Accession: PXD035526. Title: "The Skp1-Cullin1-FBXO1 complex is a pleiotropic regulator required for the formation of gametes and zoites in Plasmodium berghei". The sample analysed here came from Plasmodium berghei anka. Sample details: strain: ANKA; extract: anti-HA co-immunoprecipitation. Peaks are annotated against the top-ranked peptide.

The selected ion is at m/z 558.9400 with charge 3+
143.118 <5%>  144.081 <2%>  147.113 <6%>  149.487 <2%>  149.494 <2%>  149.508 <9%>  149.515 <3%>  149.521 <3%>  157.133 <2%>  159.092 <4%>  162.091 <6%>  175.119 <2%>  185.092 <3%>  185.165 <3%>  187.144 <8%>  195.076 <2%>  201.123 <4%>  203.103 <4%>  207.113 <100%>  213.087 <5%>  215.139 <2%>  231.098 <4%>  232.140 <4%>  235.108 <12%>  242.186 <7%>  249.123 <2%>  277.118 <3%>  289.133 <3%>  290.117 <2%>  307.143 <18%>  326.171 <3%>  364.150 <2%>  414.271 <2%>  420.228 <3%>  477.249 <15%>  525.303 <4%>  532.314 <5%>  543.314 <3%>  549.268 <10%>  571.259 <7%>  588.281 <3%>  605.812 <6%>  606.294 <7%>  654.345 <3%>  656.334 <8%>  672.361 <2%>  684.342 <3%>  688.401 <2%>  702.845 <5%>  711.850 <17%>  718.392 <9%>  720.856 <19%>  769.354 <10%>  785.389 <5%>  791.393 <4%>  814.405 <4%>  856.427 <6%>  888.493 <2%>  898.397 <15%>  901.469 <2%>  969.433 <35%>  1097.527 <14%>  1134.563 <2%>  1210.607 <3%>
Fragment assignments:
147.113: y1
187.144: int(TL-CO)
203.103: int(ET-CO)
207.113: a2
213.087: int(ET-H2O)
215.139: int(TL)
231.098: int(ET)
235.108: b2
242.186: int(LK)
249.123: int(FE-CO)
277.118: int(FE)
289.133: y2-H2O
290.117: y2-NH3
307.143: y2
364.150: b3
414.271: int(TLKA)
420.228: y3
477.249: y4
549.268: y9²⁺
588.281: y5-H2O
605.812: y10²⁺
606.294: y5
656.334: y11²⁺
711.850: y12-H2O²⁺
720.856: y12²⁺
769.354: y6
785.389: y13-H2O²⁺
898.397: y7
969.433: y8
1097.527: y9
1210.607: y10
Call: SFETLKAEYEGLC[Carbamidomethyl]K (99%)
Modified residues: carbamidomethylation on C13
Chemical formula: C74H115N17O25S
Calculated mass: 1673.7971 Da
Intensity explained: 74%
Backbone bonds with an ion: 12 of 13
Measured neutral mass: 1673.798 Da